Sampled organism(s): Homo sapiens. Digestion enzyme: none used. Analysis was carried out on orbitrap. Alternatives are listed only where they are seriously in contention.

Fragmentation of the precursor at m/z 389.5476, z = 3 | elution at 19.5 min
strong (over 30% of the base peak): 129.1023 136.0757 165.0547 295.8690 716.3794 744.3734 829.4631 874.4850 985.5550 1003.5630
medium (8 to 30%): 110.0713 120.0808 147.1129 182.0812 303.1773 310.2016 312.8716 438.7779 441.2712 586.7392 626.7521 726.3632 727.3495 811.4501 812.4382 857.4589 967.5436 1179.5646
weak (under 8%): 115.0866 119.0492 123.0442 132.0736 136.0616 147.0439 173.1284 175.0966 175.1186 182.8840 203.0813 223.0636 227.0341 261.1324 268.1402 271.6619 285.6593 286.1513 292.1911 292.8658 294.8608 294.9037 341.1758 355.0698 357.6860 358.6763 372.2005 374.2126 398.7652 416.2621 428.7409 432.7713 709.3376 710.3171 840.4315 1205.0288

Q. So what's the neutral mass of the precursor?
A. Take the m/z, subtract 1.00728, multiply what remains by 3, and you get 1165.621 Da.

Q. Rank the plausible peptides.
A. QRRESSLKY
Estimated probability: 99%
Other candidates: none

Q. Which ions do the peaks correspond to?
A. y1 (182.0812), y6 (726.3632), b3 (441.2712), b4²⁺ (285.6593), b6 (744.3734), b7 (857.4589), b8 (985.5550), y6-NH3 (709.3376), b2-NH3 (268.1402), b6-NH3 (727.3495), b7-NH3 (840.4315), b8-H2O (967.5436), a6 (716.3794), a7 (829.4631), imm Y (136.0757)

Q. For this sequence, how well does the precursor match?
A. We calculate m/z 389.5474, so the error is +0.5 ppm.